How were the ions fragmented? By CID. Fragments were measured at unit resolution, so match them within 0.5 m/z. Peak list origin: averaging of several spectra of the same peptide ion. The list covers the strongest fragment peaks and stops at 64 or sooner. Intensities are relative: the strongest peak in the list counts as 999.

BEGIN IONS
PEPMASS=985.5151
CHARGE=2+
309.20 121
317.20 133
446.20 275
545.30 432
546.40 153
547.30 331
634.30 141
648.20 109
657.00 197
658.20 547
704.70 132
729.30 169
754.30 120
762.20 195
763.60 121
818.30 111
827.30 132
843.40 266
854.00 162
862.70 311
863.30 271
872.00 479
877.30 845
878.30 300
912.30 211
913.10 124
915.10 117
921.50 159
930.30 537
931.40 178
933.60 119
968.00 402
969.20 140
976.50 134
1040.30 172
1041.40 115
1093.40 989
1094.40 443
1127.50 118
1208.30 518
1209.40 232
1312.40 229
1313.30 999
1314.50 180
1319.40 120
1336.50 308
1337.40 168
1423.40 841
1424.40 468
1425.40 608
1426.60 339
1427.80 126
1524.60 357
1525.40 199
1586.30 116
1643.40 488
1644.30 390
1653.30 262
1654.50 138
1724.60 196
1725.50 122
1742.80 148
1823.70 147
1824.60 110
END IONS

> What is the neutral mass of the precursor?
1969.016 Da, obtained as 2 × (m/z − 1.00728).

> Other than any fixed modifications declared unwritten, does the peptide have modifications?
None to report.

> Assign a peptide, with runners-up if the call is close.
KVVGYSQDYSNAIVEAVK (0.99)

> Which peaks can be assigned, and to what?
309.20 b3-H2O | 317.20 y3 | 446.20 y4 | 545.30 y5 | 546.40 y5 13C | 547.30 b5 or y10++ | 634.30 b6 | 658.20 y6 | 729.30 y7 | 762.20 b7 | 827.30 b15++ | 843.40 y8 | 862.70 b16++ or y16-H2O++ | 872.00 y16++ | 877.30 b8 | 878.30 b8 13C | 921.50 y17++ | 930.30 y9 | 931.40 y9 13C | 976.50 precursor-H2O++ | 1040.30 b9 | 1041.40 b9 13C | 1093.40 y10 | 1094.40 y10 13C | 1127.50 b10 | 1208.30 y11 | 1209.40 y11 13C | 1312.40 b12 | 1319.40 y12-NH3 | 1336.50 y12 | 1337.40 y12 13C | 1423.40 y13 | 1424.40 y13 13C | 1425.40 b13 | 1426.60 b13 13C | 1524.60 b14 | 1525.40 b14 13C | 1643.40 y15 | 1644.30 y15 13C | 1724.60 b16 | 1725.50 b16 13C | 1742.80 y16 | 1823.70 b17 | 1824.60 b17 13C

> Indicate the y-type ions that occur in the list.
y3, y4, y5, y6, y7, y8, y9, y10, y11, y12, y13, y15, y16 and y17.

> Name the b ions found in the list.
b6, b7, b8, b9, b10, b12, b13, b14, b15, b16 and b17.